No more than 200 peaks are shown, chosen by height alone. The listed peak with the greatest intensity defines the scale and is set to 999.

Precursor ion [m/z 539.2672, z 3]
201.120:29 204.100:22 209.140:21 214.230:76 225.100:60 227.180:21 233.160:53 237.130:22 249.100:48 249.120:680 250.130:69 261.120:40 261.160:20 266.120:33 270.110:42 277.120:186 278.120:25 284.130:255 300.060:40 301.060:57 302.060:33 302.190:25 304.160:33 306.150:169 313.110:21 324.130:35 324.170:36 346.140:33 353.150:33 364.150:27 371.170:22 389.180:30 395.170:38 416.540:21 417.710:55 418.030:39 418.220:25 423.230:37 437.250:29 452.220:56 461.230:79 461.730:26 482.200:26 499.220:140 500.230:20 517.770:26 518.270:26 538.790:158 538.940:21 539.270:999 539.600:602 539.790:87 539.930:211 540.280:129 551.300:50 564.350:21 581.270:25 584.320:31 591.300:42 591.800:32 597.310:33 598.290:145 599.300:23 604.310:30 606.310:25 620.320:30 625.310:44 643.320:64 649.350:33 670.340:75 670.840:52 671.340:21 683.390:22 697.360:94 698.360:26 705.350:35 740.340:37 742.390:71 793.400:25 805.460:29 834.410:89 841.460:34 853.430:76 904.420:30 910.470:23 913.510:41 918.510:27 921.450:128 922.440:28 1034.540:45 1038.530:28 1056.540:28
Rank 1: FESAFLSHVVSQHQ [0.99]
Modified residues: none | Formula: C73H106N20O22 | Calculated monoisotopic mass: 1614.7791 Da | Precursor error: +0.4 ppm | Intensity explained: 38% | Precursor neutral mass: 1614.780 Da | Cleavage: one end was not made by the enzyme | Residues whose order the peaks leave open: F1-E2, S11-Q12, H13-Q14
Labelled peaks:
a2: 249.12
y2: 284.13
b2: 277.12
y5: 598.29
y4: 499.22
y8: 921.45
y6: 697.36
y7: 834.41
y8²⁺: 461.23
y12²⁺: 670.34
y8-H2O²⁺: 452.22
y7²⁺: 417.71
y12²⁺ M+1: 670.84
y9: 1034.54
y10²⁺: 591.30
y3-NH3: 395.17
int. SHVV: 423.23
b3-H2O: 346.14
y10²⁺ M+1: 591.80
y8-NH3: 904.42
int. LSHV: 437.25
b3: 364.15
y8²⁺ M+1: 461.73
y4-NH3: 482.20
y6 M+1: 698.36
y9²⁺: 517.77
y9²⁺ M+1: 518.27
y5-NH3: 581.27
y11³⁺: 418.22
y12²⁺ M+2: 671.34
int. FL: 261.16

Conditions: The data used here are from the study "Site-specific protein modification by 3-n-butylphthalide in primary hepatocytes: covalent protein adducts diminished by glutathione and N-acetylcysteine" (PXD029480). Taxonomy: Rattus norvegicus. Digest: trypsin. Instrument | Q Exactive HF-X.